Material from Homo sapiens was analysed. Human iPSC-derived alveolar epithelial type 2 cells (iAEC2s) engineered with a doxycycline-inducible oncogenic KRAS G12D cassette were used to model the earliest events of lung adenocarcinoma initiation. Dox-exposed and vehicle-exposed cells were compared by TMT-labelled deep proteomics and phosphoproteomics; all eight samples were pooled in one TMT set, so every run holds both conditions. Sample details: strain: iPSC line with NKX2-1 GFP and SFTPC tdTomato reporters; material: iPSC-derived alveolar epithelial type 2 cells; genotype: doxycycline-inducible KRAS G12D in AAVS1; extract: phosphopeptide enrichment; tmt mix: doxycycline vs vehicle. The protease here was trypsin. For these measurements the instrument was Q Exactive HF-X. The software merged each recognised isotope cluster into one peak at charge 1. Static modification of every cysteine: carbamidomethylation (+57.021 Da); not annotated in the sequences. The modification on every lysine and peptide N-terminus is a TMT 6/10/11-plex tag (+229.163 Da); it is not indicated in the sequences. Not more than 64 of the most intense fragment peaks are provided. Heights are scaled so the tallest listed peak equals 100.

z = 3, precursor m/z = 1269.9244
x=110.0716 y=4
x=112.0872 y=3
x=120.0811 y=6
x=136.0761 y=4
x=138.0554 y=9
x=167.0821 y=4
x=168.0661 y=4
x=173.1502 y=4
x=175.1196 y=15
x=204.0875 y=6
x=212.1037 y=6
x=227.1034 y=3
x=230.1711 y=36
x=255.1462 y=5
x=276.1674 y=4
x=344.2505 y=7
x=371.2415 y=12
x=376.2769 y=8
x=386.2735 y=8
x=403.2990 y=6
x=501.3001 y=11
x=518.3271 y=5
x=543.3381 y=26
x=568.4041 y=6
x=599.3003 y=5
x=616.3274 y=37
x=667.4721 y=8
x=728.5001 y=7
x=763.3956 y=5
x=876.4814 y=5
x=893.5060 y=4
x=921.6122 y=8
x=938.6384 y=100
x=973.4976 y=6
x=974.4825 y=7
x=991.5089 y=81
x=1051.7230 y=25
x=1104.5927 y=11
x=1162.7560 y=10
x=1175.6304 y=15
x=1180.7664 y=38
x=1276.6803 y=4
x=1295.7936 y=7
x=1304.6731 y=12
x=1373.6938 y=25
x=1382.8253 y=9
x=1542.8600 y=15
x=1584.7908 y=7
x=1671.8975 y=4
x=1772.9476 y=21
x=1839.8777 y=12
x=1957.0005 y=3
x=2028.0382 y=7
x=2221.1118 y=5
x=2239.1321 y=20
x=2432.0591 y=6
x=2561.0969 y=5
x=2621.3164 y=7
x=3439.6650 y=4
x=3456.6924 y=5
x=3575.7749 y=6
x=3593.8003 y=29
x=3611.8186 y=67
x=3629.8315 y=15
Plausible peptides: {"RDDFLDLAES(+79.97)PNAS(+79.97)DTECSDEIPLKVPR": "98%"}
Mods: phosphorylation on S10 and phosphorylation on S14
Formula: C150[13C]8H255N39[15N]2O61P2S
Intensity explained: 70%
Cleavages seen: 20 of 27
Source protein: GRAM domain-containing protein 4 (GRAMD4, Q6IC98)
Position in protein: 15-42
Neutral mass: 3806.751 Da
Order taken from the database: S10-D15, P23-L24, V26-P27
Peaks accounted for: 175.1196: y1 | 371.2415: y3 | 728.5001: y4 | 938.6384: y6 | 1051.7230: y7 | 1180.7664: y8 | 1295.7936: y9 | 1382.8253: y10 | 1542.8600: y11 | 1671.8975: y12 | 1772.9476: y13 | 386.2735: b1 | 501.3001: b2 | 616.3274: b3 | 763.3956: b4 | 876.4814: b5 | 991.5089: b6 | 1104.5927: b7 | 1175.6304: b8 | 1304.6731: b9 | 255.1462: y2-NH3 | 921.6122: y6-NH3 | 1162.7560: y8-H2O | 1957.0005: y15-H3PO4 | 2028.0382: y16-H3PO4 | 2239.1321: y18-H3PO4 | 599.3003: b3-NH3 | 973.4976: b6-H2O | 974.4825: b6-NH3 | 1373.6938: b10-H3PO4 | 1584.7908: b12-H3PO4 | 1276.6803: a9 | 212.1037: internal PN | 568.4041: internal PLK | 667.4721: internal PLKV | 112.0872: immonium R-NH3 | 120.0811: immonium F | 230.1711: tag ion